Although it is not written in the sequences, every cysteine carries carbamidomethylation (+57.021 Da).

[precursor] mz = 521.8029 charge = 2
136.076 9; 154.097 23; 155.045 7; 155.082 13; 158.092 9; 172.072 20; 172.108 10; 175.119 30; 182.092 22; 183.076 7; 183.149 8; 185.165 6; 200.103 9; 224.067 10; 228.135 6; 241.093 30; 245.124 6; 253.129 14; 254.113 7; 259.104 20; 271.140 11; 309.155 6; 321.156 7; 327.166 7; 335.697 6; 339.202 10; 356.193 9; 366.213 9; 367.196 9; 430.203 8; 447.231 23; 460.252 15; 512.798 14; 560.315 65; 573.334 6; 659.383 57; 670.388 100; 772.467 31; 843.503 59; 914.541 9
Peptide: QAALVLNASR
Confidence: 99%
Modifications: none
Monoisotopic mass: 1041.5931 Da
Precursor mass error: -1.8 ppm
Bond coverage: 7 of 9
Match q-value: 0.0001
Neutral mass: 1041.591 Da
Order not shown by the fragments: N7-S9
Matched peaks:
ion	m/z
y1 +R	175.119
y4 +NAS	447.231
y5 +L	560.315
y6 +V	659.383
y7 +L	772.467
y8 +A	843.503
y9 +A	914.541
b2 +QA	200.103
b3 +A	271.140
y1-NH3	158.092
y2-NH3	245.124
y4-NH3	430.203
b2-H2O	182.092
b2-NH3	183.076
b3-H2O	253.129
b3-NH3	254.113
b4-H2O	366.213
b4-NH3	367.196
a2	172.108
prec-H2O(2+)	512.798
internal LN	228.135
Probably mixed in: GNSLPLSPTR, 2+, precursor 521.29. Ions: b2 172.072, b3 259.104, y4 460.252, y5 573.334, y6 670.388

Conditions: Material from Cajanus cajan was analysed. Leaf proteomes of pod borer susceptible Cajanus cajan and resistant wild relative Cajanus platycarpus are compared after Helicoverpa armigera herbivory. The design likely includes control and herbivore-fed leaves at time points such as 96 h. Conditions of this sample: material: leaf. The protease here was trypsin. Data were collected on Q Exactive HF.